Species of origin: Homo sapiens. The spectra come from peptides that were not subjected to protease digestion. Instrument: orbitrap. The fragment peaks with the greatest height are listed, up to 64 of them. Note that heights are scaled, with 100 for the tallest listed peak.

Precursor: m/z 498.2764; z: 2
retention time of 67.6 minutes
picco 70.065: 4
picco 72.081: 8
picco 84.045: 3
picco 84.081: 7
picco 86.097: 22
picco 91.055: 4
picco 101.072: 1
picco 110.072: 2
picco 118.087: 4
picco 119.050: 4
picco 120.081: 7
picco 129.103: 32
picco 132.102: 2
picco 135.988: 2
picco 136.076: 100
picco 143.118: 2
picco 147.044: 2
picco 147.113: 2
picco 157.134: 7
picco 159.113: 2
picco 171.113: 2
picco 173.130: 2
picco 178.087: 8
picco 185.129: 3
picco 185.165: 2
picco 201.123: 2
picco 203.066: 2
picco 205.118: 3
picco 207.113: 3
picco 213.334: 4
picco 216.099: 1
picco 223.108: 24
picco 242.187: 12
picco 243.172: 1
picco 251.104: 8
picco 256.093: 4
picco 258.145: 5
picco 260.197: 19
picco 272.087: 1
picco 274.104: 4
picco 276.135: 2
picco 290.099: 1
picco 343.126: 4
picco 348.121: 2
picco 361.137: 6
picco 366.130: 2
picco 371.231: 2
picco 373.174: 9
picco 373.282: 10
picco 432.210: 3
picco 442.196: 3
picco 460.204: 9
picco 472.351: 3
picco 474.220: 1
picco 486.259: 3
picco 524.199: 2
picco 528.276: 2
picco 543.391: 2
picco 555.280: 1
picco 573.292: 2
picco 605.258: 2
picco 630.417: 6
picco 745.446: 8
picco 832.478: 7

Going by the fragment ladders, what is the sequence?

Precursor m/z = 498.2764, charge = 2+, neutral mass = 994.538 Da.

Here is the y series, read from the C-terminus and starting from water plus a proton (19.018):
y1 132.102: +113.084 = L/I
y2 260.197: +128.095 = K
y3 373.282: +113.085 = L/I
y4 472.351: +99.069 = V
y5 543.391: +71.040 = A
y6 630.417: +87.026 = S
y7 745.446: +115.029 = D
y8 832.478: +87.032 = S
Going from the last y ion to the whole peptide (MH+): 163.07 = Y

The b ions, taken from the N-terminus, build up from a proton (1.007):
b2 251.104: +250.097 = a gap (could be C + F, or S + Y, in either order)
b3 366.130: +115.026 = D
b5 524.199: +158.069 = a gap (could be A + S, or G + T, in either order)

The peptide YSDSAVLKL is the match, with a theoretical mass of 994.534 Da. The mass differences alone cannot distinguish L from I.

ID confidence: firm, 99%
Labelled peaks:
72.081 V immonium
84.081 K-NH3 immonium
86.097 L/I immonium
132.102 y1
136.076 Y immonium
143.118 internal-AV-CO
171.113 internal-AV
203.066 internal-SD
223.108 a2
242.187 y2-H2O
243.172 y2-NH3
251.104 b2
256.093 internal-DSA-H2O
258.145 internal-SAV
260.197 y2
272.087 internal-SDS-H2O
274.104 internal-DSA
290.099 internal-SDS
348.121 b3-H2O
361.137 internal-SDSA
366.130 b3
371.231 internal-SAVL
373.174 internal-DSAV
373.282 y3
472.351 y4
524.199 b5
543.391 y5
605.258 b6-H2O
630.417 y6
745.446 y7
832.478 y8